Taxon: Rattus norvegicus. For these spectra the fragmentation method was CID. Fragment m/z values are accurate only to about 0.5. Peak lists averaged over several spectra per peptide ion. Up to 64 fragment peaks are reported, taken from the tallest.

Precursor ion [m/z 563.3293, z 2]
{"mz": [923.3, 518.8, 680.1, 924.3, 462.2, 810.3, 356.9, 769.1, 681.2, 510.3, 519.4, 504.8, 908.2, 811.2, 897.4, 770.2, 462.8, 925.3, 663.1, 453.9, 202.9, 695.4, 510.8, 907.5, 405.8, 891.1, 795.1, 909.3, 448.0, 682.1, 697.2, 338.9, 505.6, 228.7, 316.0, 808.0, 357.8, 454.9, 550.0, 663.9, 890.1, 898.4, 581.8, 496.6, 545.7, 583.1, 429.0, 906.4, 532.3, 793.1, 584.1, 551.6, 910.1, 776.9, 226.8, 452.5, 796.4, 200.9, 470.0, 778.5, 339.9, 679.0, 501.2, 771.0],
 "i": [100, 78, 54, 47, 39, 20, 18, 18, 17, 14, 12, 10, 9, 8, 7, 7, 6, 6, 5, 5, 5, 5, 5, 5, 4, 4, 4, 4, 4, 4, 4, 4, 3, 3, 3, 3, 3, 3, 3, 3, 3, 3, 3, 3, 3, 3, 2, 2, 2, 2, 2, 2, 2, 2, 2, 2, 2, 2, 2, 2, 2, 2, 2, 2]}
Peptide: DLKPENLLLA (very strong, 99%)
Modifications: none; Molecular formula: C51H88N12O16; Monoisotopic mass: 1124.6441 Da; Explained intensity: 73%; Stretches of unproven order: D1-L2, P4-E5
Explained peaks: {"a2": 200.9, "y2": 202.9, "y3": 316.0, "b3-H2O": 338.9, "b3": 356.9, "b3 isotope": 357.8, "y4": 429.0, "b8++": 462.2, "b9++": 518.8, "b5": 583.1, "b6-NH3": 680.1, "b6-NH3 isotope": 681.2, "b6": 697.2, "y7": 769.1, "y7 isotope": 770.2, "b7-NH3": 793.1, "b7": 810.3, "b7 isotope": 811.2, "y8": 897.4, "y8 isotope": 898.4, "b8": 923.3, "b8 isotope": 924.3}